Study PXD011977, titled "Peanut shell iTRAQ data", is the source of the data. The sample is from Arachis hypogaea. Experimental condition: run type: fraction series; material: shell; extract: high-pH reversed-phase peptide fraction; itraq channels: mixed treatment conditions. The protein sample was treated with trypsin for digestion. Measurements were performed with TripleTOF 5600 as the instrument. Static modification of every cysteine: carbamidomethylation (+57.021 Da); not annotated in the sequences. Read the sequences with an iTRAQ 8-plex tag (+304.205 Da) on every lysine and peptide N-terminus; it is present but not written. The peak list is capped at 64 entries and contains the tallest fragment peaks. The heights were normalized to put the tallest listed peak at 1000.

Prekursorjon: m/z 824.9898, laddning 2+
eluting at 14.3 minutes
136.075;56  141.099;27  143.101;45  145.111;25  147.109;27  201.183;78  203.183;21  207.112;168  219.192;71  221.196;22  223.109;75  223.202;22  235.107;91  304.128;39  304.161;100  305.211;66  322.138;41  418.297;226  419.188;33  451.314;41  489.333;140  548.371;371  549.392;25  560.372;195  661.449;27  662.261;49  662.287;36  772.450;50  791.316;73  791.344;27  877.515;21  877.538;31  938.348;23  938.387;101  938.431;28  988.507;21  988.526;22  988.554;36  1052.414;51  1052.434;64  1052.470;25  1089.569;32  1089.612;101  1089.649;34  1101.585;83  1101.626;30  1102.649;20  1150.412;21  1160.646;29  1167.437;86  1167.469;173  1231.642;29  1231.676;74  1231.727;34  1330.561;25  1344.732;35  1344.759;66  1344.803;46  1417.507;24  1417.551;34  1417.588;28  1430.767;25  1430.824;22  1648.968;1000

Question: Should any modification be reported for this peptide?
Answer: No, nothing to report.

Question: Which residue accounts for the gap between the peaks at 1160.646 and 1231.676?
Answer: The gap comes to 71.030. The residue that fits is alanine (A), residue mass 71.037.

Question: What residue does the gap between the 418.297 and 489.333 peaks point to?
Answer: The peaks are 71.036 apart, matching alanine (A) with residue mass 71.037.

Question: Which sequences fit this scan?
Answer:
* IAAPDSEIPK	99%

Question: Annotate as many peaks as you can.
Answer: cleaved tag = 305.211, b1+ = 418.297, y1+ = 451.314, b2+ = 489.333, y2+ = 548.371, b3+ = 560.372, y3+ = 661.449, b5+ = 772.450, y5+ = 877.538, b7+ = 988.526, y7+ = 1089.612, y8+ = 1160.646, y9+ = 1231.676, precursor+ = 1648.968

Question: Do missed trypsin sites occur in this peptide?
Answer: None.

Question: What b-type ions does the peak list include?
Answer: b1, b2, b3, b5 and b7.